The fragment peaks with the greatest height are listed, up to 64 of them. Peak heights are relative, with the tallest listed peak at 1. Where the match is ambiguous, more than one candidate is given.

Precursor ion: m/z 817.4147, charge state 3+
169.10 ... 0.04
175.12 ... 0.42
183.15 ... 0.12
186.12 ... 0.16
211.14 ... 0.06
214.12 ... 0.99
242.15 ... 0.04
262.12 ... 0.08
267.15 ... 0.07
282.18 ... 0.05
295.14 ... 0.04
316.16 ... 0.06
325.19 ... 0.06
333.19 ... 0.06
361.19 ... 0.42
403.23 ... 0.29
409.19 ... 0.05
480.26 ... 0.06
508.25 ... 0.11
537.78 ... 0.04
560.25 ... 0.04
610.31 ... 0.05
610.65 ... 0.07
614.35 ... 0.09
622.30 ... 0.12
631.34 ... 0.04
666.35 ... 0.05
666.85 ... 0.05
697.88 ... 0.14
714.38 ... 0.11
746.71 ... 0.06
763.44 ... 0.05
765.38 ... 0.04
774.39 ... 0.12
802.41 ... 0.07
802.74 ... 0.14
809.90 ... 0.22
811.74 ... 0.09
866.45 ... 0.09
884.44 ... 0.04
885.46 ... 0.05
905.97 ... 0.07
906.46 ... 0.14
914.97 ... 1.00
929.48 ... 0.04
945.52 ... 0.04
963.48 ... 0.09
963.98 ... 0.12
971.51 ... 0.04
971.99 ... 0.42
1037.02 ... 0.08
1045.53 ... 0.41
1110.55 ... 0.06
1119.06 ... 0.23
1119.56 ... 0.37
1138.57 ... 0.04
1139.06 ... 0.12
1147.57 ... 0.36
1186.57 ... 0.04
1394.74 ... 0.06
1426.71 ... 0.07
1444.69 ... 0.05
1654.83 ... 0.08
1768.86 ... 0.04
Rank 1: (cam)-VGFFNPIASEKEEGTRLDLDR
Probability: 85%
Calculated mass: 2449.2238 Da; Bonds covered: 14 of 20; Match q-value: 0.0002; Neutral mass: 2449.222 Da; Order not fixed by the main ion series: S9-E10, K11-E12, G14-R16, L17-D18, L19-D20
Explained peaks:
y16++: 914.97
b2+: 214.12
y17++: 971.99
b3+: 361.19
y1+: 175.12
y18++: 1045.53
y19++ iso1: 1119.56
y20++: 1147.57
y3+: 403.23
y19++: 1119.06
y14++: 809.90
a2+: 186.12
y16-NH3++: 906.46
y20-NH3++: 1139.06
y17-NH3++ iso1: 963.98
b5+: 622.30
int. PI-CO: 183.15
y13++: 774.39
b4+: 508.25
y17-NH3++: 963.48
y15++: 866.45
prec-NH3+++: 811.74
int. FN: 262.12
y18-NH3++: 1037.02
y16-H2O++: 905.97
int. FF-CO: 267.15
a3+: 333.19
a4+: 480.26
int. NPI: 325.19
int. PI: 211.14
y19-NH3++: 1110.55
int. FFN: 409.19
y11++ iso1: 666.85
y11++: 666.35
b8-H2O+: 885.46
int. PIA: 282.18
y5+: 631.34
int. FF: 295.14
y9++: 537.78
b20++: 1138.57
y13-H2O++: 765.38
y10-NH3+: 1186.57
y8+: 945.52

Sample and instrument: The sample: method: data-dependent acquisition. Proteins were cut into peptides with trypsin. Frag. method: HCD.